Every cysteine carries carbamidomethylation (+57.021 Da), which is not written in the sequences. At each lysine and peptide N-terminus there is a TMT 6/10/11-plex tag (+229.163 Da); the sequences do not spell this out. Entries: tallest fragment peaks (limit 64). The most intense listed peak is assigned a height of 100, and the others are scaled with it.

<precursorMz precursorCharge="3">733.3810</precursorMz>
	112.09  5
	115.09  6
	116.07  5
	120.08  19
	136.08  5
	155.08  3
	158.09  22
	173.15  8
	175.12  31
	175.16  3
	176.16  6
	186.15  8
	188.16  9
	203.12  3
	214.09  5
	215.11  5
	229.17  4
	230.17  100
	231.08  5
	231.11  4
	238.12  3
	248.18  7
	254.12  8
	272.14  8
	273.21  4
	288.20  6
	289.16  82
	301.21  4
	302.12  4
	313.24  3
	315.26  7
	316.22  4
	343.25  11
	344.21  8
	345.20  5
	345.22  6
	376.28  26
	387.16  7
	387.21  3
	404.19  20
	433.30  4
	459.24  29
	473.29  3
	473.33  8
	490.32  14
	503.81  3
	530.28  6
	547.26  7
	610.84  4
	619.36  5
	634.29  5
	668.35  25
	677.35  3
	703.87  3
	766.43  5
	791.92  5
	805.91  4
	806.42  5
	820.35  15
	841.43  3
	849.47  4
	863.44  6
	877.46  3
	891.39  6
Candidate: NDAFKGEDAGFAIN(deam)GGR, probability 0.99
Modified residues: deamidation on N14; Calculated monoisotopic mass: 2197.1169 Da; Error: +1.9 ppm; Bonds covered: 12 of 16; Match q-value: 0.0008; Observed mass: 2197.121 Da; Order not fixed by the main ion series: K5-E7, G10-F11
Peaks accounted for: 112.09: immonium R-NH3, 120.08: immonium F, 158.09: y(1)-NH3, 175.12: y(1), 215.11: y(2)-NH3, 230.17: whole tag, 272.14: y(3)-NH3, 289.16: y(3), 316.22: a(1), 344.21: b(1), 387.16: y(4)-NH3, 404.19: y(4), 459.24: b(2), 530.28: b(3), 610.84: b(7)++, 668.35: b(8)++, 677.35: b(4), 703.87: b(9)++, 805.91: b(11)++, 806.42: b(11)++ isotope, 841.43: b(12)++, 863.44: y(9)

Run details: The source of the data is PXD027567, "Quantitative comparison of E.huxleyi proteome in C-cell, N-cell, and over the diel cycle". Taxon: Emiliania huxleyi. Protease: trypsin. MS instrument: Q Exactive HF | fragmentation: HCD.